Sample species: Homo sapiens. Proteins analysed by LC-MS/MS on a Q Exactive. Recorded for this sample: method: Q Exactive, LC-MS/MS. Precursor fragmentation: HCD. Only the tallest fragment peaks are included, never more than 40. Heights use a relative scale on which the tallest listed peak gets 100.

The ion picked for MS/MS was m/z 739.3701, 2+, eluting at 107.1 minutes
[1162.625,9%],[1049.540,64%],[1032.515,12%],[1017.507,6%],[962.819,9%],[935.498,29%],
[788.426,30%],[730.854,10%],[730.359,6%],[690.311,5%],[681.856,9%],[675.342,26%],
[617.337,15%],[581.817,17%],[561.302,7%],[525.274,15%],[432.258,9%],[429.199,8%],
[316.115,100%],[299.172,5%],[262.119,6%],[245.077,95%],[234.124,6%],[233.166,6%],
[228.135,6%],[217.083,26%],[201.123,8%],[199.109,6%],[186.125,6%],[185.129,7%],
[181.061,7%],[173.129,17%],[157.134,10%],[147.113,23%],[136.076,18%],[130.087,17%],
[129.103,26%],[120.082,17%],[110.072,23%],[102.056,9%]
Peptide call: DEAINFINEREK
Probability: 99%
Modified residues: none; Molecular formula: C63H100N18O23; Calculated monoisotopic mass: 1476.7209 Da; Precursor error: +3.2 ppm; Bonds covered: 10 of 11; Protein's organism: Homo sapiens
Peak labels:
mz,ion
147.113,y1 +K
432.258,y3 +RE
561.302,y4 +E
675.342,y5 +N
788.426,y6 +I
935.498,y7 +F
1049.540,y8 +N
525.274,y8²⁺
1162.625,y9 +I
581.817,y9²⁺
617.337,y10²⁺ +A
681.856,y11²⁺ +E
245.077,b2 +DE
316.115,b3 +A
429.199,b4 +I
690.311,b6 +NF
129.103,y1-H2O
130.087,y1-NH3
1032.515,y8-NH3
217.083,a2
730.359,parent-H2O²⁺
730.854,parent-NH3²⁺
157.134,internal-AI-CO
185.129,internal-AI
228.135,internal-IN
234.124,internal-NF-CO
262.119,internal-NF
299.172,internal-AIN
102.056,imm(E)
120.082,imm(F)